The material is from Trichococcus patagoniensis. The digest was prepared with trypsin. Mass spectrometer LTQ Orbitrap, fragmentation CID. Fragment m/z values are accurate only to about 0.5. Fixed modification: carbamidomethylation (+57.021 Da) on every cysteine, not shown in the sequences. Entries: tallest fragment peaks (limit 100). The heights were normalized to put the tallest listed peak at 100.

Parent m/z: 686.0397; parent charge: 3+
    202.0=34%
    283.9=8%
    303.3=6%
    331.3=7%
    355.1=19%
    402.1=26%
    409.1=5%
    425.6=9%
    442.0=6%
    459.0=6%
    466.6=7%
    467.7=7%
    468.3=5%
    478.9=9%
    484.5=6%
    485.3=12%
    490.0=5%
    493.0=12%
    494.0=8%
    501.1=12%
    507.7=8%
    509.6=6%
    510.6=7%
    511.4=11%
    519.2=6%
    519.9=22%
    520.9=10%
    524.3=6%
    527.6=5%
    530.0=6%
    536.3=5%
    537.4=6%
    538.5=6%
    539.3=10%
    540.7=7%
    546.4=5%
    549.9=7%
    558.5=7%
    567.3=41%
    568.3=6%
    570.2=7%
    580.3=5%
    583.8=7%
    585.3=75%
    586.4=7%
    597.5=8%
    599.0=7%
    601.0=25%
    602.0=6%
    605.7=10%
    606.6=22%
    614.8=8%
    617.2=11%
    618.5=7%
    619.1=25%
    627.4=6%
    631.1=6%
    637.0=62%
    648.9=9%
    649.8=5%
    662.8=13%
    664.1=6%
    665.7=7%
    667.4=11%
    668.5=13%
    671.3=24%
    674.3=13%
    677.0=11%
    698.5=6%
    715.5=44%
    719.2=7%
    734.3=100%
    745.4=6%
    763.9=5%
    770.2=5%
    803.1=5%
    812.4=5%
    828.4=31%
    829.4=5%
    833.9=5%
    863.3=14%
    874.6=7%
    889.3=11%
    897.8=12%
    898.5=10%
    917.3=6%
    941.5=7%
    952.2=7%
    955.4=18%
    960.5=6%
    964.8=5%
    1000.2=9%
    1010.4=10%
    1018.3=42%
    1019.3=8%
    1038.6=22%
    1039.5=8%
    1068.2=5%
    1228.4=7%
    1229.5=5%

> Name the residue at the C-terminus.
That is lysine (K).

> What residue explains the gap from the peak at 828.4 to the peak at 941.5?
The separation is 113.1, consistent with leucine or isoleucine (L/I) at residue mass 113.1.

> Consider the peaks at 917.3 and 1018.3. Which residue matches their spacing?
Observed 101.0, residue mass 101.0, matched to threonine (T).

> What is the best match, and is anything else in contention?
1. FNQQRENTPLLNANIRK, 0.99

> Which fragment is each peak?
y2+	303.3
b6++	402.1
b8++	509.6
y9++	519.9
b10-H2O++	605.7
b10++	614.8
y11++	627.4
y16+++	637.0
b11-NH3++ or b11-H2O++	662.8
b11++	671.3
b5+	674.3
y6+	715.5
b13++	763.9
y7+	828.4
y7+ isotope	829.4
y14++	833.9
y15++	897.8
b7+	917.3
y8+	941.5
b16++ or y16++	955.4
b8+	1018.3
b8+ isotope	1019.3
y9+	1038.6
y9+ isotope	1039.5

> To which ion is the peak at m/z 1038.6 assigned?
The peak at m/z 1038.6 comes from y9+, that is, the last 9 residues (PLLNANIRK), charge 1+.

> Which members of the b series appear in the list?
b5, b6, b7, b8, b10, b11 and b13.

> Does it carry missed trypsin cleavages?
2, C-terminal to R5 and R16.

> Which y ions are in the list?
y2, y6, y7, y8, y9, y11, y14, y15 and y16.